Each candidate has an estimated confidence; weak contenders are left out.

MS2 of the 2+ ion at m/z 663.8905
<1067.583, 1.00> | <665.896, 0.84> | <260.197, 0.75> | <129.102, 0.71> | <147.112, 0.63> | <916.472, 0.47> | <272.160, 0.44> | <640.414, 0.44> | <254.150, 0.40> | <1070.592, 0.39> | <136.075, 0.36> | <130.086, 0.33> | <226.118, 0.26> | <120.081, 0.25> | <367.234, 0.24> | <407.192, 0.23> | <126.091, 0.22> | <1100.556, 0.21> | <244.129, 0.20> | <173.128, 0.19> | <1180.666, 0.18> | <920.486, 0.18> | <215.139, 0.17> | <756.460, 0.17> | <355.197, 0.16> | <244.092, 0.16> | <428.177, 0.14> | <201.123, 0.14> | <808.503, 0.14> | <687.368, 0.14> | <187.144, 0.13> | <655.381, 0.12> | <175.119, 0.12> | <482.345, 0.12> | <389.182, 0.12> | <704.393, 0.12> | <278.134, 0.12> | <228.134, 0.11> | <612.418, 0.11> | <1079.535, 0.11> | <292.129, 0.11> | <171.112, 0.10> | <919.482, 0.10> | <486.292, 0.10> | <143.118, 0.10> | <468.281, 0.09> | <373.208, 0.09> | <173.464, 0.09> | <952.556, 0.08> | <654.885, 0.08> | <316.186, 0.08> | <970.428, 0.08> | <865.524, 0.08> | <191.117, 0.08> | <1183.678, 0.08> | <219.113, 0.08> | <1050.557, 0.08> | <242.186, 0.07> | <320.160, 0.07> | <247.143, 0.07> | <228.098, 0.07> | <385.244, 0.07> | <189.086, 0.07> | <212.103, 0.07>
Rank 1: RVLISAPAGSDLK
ID confidence: 0.99
Modified residues: none
Theoretical neutral mass: 1325.7667 Da
Matched intensity: 48%
Bonds covered: 7 of 12
Observed mass: 1325.766 Da
Residues the ladder does not order: R1-I4, S5-A6, P7-A8
Annotation: 147.112 y1; 260.197 y2; 687.368 y7; 482.345 b4; 640.414 b6; 808.503 b8; 865.524 b9; 952.556 b10; 1067.583 b11; 1180.666 b12; 129.102 y1-H2O; 130.086 y1-NH3; 242.186 y2-H2O; 1050.557 b11-NH3; 612.418 a6; 654.885 precursor-H2O^2; 655.381 precursor-NH3^2; 226.118 internal-PAG; 254.150 internal-ISA-H2O; 272.160 internal-ISA; 385.244 internal-LISA; 428.177 internal-PAGSD

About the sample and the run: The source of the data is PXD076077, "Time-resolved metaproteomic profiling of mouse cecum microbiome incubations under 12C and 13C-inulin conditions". The proteins underwent trypsin digestion. The measurements used Orbitrap Fusion as the mass spectrometer and HCD for fragmentation.